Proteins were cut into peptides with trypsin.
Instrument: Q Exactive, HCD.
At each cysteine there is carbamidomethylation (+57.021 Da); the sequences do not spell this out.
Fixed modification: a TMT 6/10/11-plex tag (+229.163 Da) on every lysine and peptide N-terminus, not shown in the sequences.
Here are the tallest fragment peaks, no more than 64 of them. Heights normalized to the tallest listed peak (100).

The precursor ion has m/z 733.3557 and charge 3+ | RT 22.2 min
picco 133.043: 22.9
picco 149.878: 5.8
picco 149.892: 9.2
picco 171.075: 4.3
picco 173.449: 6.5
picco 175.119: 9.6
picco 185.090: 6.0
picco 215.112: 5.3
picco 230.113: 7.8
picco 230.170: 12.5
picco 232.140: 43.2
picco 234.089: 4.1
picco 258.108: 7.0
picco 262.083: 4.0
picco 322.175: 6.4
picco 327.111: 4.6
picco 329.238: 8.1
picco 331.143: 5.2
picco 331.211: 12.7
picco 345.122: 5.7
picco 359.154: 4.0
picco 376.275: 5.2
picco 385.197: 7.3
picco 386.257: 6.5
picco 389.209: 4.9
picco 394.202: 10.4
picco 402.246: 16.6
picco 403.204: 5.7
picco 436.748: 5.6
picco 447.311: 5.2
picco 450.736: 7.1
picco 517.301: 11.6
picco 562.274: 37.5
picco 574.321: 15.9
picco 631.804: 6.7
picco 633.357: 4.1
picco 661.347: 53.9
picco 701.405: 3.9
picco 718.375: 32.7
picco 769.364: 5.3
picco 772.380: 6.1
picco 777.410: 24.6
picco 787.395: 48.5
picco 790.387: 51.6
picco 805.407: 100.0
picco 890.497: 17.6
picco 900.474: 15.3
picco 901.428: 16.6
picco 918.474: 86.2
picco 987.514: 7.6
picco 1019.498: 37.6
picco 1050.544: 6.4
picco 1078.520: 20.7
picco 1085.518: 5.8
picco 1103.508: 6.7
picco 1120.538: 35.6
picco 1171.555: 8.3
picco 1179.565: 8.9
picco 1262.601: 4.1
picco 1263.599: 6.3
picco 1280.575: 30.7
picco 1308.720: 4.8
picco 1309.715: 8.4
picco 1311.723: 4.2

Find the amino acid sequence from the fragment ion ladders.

With a charge of 3+, the precursor at m/z 733.3557 amounts to 2197.045 Da as a neutral molecule.

The y ladder begins at 19.018 (water plus a proton) and is read from the C-terminus:
y1 175.119: +156.101 = R
y2 232.140: +57.021 = G
y3 331.211: +99.071 = V
y4 402.246: +71.035 = A
y5 562.274: +160.028 = C(+57.02)
y7 790.387: +228.113 = maybe D + L/I, or E + V, or M + P; order not shown
y9 1019.498: +229.111 = maybe Q + T; order not shown
y10 1120.538: +101.040 = T
y11 1280.575: +160.037 = C(+57.02)
Gap from the last y ion to MH+: 917.48 = a gap (residues unknown)

b-ion series, N-terminus onward, starting at 1.007 (a proton):
b1 329.238: +328.231 = V with the terminal +229.16
b2 386.257: +57.019 = G
b3 517.301: +131.044 = M
b4 574.321: +57.020 = G
b5 661.347: +87.026 = S
b6 718.375: +57.028 = G
b7 805.407: +87.032 = S
b9 1078.520: +273.113 = maybe C(+57.02) + L/I, or S + W; order not shown
b10 1179.565: +101.045 = T

From b 805.407, y 1280.575 and the neutral mass: 113.08 = L/I

These steps get as far as VGMGSGSLCT<229.111><228.113>CAVGR, leaving the gaps open. L = Leu or Ile.

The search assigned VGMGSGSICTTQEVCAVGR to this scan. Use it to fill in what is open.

- TQ: calculated 229.106, observed 229.111
- EV: calculated 228.111, observed 228.113
The whole peptide comes to 2197.049 Da, against 2197.045 measured.

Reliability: almost certain, 99%
Peaks accounted for: 805.407 is b7 | 661.347 is b5 | 790.387 is y7 | 787.395 is b7-H2O | 232.140 is y2 | 1019.498 is y9 | 562.274 is y5 | 1120.538 is y10 | 718.375 is b6 | 1280.575 is y11 | 777.410 is a7 | 133.043 is C(cam) immonium | 1078.520 is b9 | 901.428 is y8-NH3 | 402.246 is y4 | 574.321 is b4 | 900.474 is b8-H2O | 331.211 is y3 | 230.170 is cleaved tag | 517.301 is b3 | 175.119 is y1 | 1179.565 is b10 | 329.238 is b1 | 230.113 is int(TQ) | 258.108 is int(QE) | 1103.508 is y10-NH3 | 386.257 is b2 | 1263.599 is b11-H2O isotope | 772.380 is y7-H2O | 769.364 is y14 2+ | 215.112 is y2-NH3 | 331.143 is int(VCA) | 234.089 is int(CT-CO) | 633.357 is a5 | 1262.601 is b11-H2O | 359.154 is int(TQE) | 262.083 is int(CT)